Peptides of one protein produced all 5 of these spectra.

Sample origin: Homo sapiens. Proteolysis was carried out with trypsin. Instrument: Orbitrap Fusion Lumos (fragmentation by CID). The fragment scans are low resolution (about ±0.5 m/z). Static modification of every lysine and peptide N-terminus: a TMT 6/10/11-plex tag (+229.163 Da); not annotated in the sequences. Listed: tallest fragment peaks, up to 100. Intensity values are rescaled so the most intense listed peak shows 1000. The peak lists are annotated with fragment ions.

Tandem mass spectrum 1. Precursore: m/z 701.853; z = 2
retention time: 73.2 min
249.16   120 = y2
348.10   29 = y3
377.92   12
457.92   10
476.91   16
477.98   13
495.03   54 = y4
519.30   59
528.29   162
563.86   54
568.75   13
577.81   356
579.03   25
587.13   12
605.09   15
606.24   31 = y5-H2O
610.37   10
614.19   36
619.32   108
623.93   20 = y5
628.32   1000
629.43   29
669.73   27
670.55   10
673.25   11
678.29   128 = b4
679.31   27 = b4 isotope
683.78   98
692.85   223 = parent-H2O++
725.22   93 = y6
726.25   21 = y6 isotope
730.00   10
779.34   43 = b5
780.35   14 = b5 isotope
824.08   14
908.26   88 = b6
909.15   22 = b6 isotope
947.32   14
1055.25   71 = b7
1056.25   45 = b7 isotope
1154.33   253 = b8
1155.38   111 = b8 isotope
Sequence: TFTVTEM[+15.9949]VTE 99%

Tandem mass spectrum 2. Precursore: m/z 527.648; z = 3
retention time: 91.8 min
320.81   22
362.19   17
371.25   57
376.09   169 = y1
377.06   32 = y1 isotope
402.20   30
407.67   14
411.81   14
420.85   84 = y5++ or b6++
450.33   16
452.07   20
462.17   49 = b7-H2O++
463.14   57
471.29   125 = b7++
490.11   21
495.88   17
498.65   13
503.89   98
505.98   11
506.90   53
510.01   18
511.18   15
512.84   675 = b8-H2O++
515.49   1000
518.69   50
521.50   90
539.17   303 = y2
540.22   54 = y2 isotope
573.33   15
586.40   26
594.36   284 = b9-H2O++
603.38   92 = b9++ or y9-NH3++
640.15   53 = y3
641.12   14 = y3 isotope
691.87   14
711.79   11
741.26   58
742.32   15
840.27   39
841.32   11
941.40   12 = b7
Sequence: ELTPAVTTYK 99%

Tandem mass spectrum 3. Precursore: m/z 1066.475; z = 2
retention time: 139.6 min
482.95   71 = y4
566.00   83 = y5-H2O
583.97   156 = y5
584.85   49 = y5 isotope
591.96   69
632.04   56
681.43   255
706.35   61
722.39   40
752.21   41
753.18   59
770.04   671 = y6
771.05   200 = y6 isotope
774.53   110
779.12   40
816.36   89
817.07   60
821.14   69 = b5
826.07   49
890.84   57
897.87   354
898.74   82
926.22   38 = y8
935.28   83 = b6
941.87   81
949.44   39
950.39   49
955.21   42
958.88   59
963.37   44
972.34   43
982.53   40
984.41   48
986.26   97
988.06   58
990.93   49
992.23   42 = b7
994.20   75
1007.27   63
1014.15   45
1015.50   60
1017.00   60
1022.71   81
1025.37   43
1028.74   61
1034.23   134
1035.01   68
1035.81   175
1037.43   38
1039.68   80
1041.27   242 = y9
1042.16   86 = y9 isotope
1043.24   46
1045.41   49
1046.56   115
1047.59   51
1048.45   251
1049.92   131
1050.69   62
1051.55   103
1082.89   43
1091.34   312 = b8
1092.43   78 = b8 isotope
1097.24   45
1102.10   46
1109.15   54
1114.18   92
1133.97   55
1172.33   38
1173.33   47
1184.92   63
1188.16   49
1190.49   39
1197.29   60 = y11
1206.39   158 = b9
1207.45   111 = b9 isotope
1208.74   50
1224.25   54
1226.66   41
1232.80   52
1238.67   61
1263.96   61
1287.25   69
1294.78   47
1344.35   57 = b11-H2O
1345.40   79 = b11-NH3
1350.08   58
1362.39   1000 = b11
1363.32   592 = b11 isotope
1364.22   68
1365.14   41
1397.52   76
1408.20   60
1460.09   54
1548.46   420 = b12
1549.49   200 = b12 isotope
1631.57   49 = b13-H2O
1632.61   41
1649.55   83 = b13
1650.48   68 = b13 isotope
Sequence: QYANDNGVDGVWTYDDA 99%

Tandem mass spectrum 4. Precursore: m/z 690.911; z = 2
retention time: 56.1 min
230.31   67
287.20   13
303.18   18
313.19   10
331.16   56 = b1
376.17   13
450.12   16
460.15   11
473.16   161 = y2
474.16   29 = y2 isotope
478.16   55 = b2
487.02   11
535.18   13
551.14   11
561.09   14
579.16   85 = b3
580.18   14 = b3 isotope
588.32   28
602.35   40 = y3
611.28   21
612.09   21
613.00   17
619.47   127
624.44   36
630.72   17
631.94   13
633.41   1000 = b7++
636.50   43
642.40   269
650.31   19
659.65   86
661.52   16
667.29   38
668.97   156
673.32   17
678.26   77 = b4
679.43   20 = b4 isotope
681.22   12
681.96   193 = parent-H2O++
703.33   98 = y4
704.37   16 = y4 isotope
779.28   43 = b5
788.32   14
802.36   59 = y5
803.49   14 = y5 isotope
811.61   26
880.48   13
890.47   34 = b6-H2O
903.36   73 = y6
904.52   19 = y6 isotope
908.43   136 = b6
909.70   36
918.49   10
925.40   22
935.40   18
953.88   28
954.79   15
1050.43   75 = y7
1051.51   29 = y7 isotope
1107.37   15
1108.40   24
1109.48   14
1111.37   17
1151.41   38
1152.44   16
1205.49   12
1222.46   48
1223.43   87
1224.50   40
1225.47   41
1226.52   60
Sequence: TFTVTEKP 99%

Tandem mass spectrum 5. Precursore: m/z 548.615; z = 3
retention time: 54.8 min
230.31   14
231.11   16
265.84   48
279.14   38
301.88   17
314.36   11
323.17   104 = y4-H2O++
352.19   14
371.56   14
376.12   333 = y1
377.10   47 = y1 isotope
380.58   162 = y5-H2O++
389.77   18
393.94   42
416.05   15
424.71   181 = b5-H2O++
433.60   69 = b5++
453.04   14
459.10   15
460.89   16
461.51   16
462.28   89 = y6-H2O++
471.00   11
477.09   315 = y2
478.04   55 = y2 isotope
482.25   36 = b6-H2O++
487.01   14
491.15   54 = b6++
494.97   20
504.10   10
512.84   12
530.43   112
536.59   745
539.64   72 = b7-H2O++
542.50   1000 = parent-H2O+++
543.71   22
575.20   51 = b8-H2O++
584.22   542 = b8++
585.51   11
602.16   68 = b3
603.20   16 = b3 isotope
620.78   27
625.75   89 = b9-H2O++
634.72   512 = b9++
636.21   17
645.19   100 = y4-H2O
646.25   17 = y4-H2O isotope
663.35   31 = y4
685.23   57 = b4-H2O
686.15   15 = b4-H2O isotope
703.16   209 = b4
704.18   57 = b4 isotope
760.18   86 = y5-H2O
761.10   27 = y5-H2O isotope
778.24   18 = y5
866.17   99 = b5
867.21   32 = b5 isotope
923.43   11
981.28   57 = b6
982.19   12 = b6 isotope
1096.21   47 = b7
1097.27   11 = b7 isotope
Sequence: GEWTYDDATK 99%

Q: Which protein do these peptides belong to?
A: Immunoglobulin G-binding protein G (spg, P06654, Streptococcus sp.).

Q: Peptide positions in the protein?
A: GEWTYDDATK (267-276), TFTVTEKP (277-284), ELTPAVTTYK (291-300), QYANDNGVDGVWTYDDA (328-344), TFTVTEMVTE (347-356).

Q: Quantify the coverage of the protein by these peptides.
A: 12% of the sequence (55 out of 448 residues).